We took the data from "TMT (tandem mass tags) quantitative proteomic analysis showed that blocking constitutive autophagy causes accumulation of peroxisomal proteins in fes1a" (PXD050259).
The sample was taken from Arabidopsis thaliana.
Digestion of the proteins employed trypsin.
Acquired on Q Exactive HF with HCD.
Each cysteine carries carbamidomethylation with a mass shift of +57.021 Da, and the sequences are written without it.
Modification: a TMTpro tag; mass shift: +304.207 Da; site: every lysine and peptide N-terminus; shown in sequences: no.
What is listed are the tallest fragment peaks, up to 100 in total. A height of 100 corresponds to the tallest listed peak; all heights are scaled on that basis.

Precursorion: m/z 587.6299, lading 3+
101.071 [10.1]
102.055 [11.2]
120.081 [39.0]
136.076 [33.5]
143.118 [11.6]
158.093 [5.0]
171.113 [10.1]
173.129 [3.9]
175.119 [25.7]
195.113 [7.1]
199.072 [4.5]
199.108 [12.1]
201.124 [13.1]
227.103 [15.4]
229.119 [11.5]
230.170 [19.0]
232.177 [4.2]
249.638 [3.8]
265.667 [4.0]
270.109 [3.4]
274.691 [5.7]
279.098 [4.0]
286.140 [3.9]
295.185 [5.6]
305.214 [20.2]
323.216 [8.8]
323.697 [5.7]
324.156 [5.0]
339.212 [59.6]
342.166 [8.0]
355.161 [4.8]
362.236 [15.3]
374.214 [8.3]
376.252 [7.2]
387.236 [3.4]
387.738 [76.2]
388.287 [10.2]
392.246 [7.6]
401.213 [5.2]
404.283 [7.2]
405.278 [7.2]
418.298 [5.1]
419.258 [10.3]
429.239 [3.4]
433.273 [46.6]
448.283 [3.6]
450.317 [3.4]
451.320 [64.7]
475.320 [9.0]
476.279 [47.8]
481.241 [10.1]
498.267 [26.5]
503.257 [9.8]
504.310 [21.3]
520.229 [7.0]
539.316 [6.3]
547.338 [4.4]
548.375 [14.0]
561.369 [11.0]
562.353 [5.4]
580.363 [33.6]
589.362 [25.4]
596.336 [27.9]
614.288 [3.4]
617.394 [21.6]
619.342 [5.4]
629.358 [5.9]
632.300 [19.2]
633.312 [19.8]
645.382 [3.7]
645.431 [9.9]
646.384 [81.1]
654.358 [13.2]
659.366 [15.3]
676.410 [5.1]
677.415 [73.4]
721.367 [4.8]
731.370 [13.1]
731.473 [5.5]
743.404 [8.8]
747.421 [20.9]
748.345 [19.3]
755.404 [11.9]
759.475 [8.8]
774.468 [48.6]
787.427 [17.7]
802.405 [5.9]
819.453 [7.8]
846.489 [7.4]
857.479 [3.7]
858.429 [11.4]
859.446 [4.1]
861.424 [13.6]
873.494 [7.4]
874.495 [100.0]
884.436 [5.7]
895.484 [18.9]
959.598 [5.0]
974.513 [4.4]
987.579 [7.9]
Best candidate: SFGFDTAVEEAQR
Reliability: 90%
Next best: -
PTMs: only the fixed ones; Calculated monoisotopic mass: 1759.8702 Da; Matched intensity: 15%; Bond coverage: 11 of 12; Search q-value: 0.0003; Neutral mass: 1759.868 Da
Peak identities: 120.081 [immonium F] | 596.336 [b3] | 175.119 [y1] | 305.214 [tag ion] | 632.300 [y5] | 731.370 [y6] | 858.429 [b5] | 102.055 [immonium E] | 101.071 [immonium Q] | 503.257 [y4] | 743.404 [b4] | 374.214 [y3] | 392.246 [b1] | 539.316 [b2] | 802.405 [y7] | 158.093 [y1-17] | 614.288 [y5-18]
Apparently also in the isolation window: GNLGIDLPPEK [z=3] - 451.320 [y1] | 476.279 [b2] | 580.363 [y2] | 589.362 [b3] | 646.384 [b4] | 677.415 [y3] | 774.468 [y4] | 874.495 [b6] | 987.579 [b7]